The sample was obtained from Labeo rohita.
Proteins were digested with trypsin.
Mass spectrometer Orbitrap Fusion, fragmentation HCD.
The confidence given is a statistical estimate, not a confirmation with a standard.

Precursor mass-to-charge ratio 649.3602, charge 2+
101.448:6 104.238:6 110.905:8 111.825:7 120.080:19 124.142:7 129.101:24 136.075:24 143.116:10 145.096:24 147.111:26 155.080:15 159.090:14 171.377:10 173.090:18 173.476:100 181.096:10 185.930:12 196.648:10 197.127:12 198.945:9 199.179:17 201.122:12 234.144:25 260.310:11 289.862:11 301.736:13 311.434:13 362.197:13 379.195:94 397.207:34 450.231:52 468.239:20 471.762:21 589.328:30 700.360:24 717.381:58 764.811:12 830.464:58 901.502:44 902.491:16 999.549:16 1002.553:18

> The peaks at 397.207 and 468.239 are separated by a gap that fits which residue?
Gap 71.032: alanine (A), residue mass 71.037.

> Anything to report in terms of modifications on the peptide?
Yes. Modification list: cyclisation to pyroglutamate on the N-terminus.

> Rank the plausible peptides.
1. [Gln->pyro-Glu]-QIATALQNLQSK (high)

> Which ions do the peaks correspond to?
mz,ion
129.101,y1-H2O
145.096,internal AT-CO
147.111,y1
155.080,internal AT-H2O
173.090,internal AT
197.127,a2
234.144,y2
362.197,y3
379.195,b4-H2O
397.207,b4
450.231,b5-H2O
468.239,b5
589.328,y5
700.360,y6-NH3
717.381,y6
830.464,y7
901.502,y8
1002.553,y9

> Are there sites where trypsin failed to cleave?
The peptide contains none.